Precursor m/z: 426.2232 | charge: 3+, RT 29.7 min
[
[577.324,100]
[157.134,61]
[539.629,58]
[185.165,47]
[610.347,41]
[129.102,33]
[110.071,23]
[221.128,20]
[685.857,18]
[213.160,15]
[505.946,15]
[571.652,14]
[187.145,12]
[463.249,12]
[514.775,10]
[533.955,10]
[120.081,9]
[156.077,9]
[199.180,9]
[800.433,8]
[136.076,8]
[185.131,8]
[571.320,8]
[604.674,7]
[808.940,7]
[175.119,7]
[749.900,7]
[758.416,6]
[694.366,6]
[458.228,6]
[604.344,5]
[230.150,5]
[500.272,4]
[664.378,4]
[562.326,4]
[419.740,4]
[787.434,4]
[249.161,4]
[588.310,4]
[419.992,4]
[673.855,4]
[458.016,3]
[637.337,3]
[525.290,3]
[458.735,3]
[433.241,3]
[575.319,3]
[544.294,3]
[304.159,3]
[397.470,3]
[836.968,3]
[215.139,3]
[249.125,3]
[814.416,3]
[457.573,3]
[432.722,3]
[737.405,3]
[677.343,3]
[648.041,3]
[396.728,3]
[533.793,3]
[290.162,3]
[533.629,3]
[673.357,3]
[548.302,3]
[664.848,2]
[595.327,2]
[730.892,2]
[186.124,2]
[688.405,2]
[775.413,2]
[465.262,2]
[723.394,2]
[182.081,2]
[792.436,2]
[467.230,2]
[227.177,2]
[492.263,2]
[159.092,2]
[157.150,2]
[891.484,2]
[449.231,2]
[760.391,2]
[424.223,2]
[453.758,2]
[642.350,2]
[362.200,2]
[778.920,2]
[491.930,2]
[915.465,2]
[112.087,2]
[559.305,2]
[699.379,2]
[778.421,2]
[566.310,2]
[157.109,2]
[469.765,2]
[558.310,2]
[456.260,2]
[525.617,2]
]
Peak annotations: y1 +H (156.077); y3 +RH (449.231); y4 +I (562.326); y5 +H (699.379); y6 +D (814.416); y7 +T (915.465); y7++ (458.228); y8++ +I (514.775); y9++ +F (588.310); b2 +TF (249.125); b4 +IT (463.249); a2 (221.128); H immonium (110.071); R-NH3 immonium (112.087); F immonium (120.081)
Proposed peptides: {"TFITDHIRHH": 0.90}
PTMs: none | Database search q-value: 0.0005 | Protein: S-formylglutathione hydrolase (ESD, P10768) | Location: 267-276 | Organism: Homo sapiens

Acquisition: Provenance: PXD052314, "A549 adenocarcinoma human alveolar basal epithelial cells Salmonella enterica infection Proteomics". The study's record names Escherichia coli and Homo sapiens. Experimental condition: strain: A549; material: cells. The spectra come from peptides that were not subjected to protease digestion. Recorded with HCD fragmentation (instrument: Orbitrap Exploris 480).